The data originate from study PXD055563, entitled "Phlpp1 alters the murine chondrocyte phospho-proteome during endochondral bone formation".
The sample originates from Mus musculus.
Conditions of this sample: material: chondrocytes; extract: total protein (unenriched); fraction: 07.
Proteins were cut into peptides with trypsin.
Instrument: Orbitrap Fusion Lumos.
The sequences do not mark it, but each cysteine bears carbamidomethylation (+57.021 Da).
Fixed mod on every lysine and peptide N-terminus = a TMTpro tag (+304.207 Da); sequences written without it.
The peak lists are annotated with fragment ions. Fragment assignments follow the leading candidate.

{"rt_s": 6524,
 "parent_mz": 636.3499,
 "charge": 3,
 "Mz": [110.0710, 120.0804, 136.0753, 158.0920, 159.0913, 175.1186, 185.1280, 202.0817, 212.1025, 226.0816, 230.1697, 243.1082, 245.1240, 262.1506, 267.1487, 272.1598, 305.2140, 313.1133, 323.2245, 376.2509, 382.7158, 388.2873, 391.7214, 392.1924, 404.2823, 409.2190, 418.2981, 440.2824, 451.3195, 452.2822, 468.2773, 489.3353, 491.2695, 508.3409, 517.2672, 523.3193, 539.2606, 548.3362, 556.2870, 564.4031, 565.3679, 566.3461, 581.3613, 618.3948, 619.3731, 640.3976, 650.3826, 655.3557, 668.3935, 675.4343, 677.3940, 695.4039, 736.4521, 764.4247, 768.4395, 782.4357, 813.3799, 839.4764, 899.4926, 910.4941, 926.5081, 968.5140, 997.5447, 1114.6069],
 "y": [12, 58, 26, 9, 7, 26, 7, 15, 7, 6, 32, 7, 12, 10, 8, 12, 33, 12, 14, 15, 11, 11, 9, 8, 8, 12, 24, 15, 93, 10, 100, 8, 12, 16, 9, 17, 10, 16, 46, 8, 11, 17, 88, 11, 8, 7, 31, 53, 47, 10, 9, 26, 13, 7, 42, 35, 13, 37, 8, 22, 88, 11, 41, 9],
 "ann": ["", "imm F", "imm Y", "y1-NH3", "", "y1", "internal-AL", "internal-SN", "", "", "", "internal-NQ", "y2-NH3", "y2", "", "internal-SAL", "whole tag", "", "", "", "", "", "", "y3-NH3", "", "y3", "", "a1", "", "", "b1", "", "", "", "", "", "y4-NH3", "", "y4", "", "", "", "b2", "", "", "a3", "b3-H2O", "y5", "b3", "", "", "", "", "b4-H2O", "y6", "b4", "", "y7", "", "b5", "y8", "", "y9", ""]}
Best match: YLSNQASALVFFSR
Estimated confidence: firm
Modifications: only the fixed ones
Molecular formula: C82[13C]7H136N20[15N]2O24
Theoretical neutral mass: 1906.0273 Da
Precursor mass error: +0.3 ppm
Matched intensity: 64%
Backbone bonds with an ion: 13 of 13
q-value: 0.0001
Neutral mass: 1906.028 Da
Order taken from the database: none